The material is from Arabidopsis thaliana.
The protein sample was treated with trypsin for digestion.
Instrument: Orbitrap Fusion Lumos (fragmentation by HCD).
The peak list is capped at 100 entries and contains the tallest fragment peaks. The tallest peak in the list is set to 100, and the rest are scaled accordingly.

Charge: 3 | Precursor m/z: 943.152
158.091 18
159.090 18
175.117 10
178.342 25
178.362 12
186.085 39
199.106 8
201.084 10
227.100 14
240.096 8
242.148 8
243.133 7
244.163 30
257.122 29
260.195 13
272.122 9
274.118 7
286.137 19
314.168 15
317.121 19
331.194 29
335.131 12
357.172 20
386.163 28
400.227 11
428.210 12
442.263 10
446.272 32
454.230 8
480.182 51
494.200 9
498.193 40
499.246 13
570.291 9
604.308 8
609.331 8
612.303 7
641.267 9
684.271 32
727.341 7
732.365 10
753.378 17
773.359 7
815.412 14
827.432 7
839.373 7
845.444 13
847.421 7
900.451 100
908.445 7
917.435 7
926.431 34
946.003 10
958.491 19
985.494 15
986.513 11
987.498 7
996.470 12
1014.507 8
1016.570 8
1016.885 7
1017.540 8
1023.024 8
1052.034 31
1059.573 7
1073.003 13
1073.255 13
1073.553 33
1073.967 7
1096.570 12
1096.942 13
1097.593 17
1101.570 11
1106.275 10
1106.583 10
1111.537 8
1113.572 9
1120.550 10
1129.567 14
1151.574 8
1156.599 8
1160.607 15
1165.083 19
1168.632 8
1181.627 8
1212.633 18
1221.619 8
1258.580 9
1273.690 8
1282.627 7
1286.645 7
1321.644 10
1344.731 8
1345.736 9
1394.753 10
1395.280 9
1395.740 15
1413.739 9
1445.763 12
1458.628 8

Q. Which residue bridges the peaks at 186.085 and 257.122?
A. Gap of 71.037 observed, consistent with residue mass 71.037 for alanine (A).

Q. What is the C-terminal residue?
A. Lysine (K)

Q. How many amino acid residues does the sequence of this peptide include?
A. It has 27 residues.

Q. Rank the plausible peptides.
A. NAAELALTETGSSHTALTTLLQSWSPK
Match probability: 99%

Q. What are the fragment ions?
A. 244.163 y2; 331.194 y3; 604.308 y5; 732.365 y6; 845.444 y7; 1059.573 y9; 1160.607 y10; 1273.690 y11; 1344.731 y12; 1445.763 y13; 1129.567 y21++; 1165.083 y22++; 1221.619 y23++; 186.085 b2; 257.122 b3; 386.163 b4; 499.246 b5; 570.291 b6; 1014.507 b10; 314.168 y3-NH3; 827.432 y7-H2O; 1120.550 y21-H2O++; 1156.599 y22-NH3++; 1212.633 y23-H2O++; 240.096 b3-NH3; 996.470 b10-H2O; 926.431 b19-H2O++; 158.091 a2; 272.122 int AAE; 442.263 int LLQS; 159.090 imm. W; 1345.736 y12 isotope

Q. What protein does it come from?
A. UDP-glycosyltransferase 88A1 (UGT88A1, Q9LK73), residues 436 to 462 (other genes whose proteins hold it: 2).

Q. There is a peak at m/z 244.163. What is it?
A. Peak at m/z 244.163, assigned y2: the last 2 residues (PK), charge 1+.

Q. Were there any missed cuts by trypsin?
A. Missed cleavages: none.

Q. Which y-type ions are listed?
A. y2, y3, y5, y6, y7, y9, y10, y11, y12, y13, y21, y22 and y23.